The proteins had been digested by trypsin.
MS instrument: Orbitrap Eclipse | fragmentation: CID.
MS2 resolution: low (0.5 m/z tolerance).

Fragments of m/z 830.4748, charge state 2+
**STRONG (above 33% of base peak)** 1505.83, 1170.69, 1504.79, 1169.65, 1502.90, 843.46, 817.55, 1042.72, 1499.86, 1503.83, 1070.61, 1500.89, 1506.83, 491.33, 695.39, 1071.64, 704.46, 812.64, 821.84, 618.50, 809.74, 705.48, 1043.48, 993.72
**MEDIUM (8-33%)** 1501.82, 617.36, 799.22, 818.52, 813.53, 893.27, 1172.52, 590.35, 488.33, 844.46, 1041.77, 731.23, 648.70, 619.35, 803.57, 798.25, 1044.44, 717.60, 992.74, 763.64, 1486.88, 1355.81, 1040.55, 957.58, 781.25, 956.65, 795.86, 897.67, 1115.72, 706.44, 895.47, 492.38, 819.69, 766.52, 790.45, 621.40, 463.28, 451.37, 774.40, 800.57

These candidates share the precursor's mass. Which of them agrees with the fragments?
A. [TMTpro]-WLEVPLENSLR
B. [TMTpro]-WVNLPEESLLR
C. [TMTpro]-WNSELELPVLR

[TMTpro]-WVNLPEESLLR, choice B. A count of matched b and y ions gives 5 for A, 12 for B and 3 for C.

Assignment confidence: firm, 99%
Labelled peaks: 463.28: a1, 488.33: y4, 491.33: b1, 492.38: b1 iso1, 590.35: b2, 617.36: y5, 704.46: b3, 800.57: b4-17, 817.55: b4, 818.52: b4 iso1, 821.84: prec-18^2, 843.46: y7, 844.46: y7 iso1, 956.65: y8, 1070.61: y9, 1071.64: y9 iso1, 1169.65: y10, 1172.52: b7, 1355.81: b9-17